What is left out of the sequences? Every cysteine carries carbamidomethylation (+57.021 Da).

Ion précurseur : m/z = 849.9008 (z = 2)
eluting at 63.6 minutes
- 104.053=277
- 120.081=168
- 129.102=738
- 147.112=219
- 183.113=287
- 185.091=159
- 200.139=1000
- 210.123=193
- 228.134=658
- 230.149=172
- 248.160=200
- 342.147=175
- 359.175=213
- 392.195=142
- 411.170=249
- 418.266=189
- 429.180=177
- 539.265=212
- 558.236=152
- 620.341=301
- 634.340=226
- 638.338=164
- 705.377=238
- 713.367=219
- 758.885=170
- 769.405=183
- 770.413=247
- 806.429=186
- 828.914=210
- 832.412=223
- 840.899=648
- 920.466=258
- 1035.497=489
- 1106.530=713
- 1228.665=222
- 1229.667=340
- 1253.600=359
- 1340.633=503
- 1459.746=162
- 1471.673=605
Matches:
1. QVMSFADNTASEGLTK, firm, 99%
Modified residues: none
Monoisotopic mass: 1697.7931 Da
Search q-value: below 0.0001
Observed mass: 1697.787 Da
Order taken from the database: Q1-V2, S11-E12, G13-L14
Annotation:
  104.053 imm(M)
  120.081 imm(F)
  129.102 y1-H2O
  147.112 y1
  200.139 a2
  210.123 b2-H2O
  228.134 b2
  230.149 y2-H2O
  248.160 y2
  342.147 b3-NH3
  359.175 b3
  418.266 y4
  429.180 b4-NH3
  634.340 y6
  705.377 y7
  806.429 y8
  840.899 precursor-H2O++
  920.466 y9
  1035.497 y10
  1106.530 y11
  1253.600 y12
  1340.633 y13
  1471.673 y14

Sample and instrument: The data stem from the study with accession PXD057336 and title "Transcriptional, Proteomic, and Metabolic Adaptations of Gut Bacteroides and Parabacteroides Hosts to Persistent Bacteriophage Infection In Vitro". Protein digestion was performed with trypsin. Fragmentation: HCD; instrument: Orbitrap Exploris 480.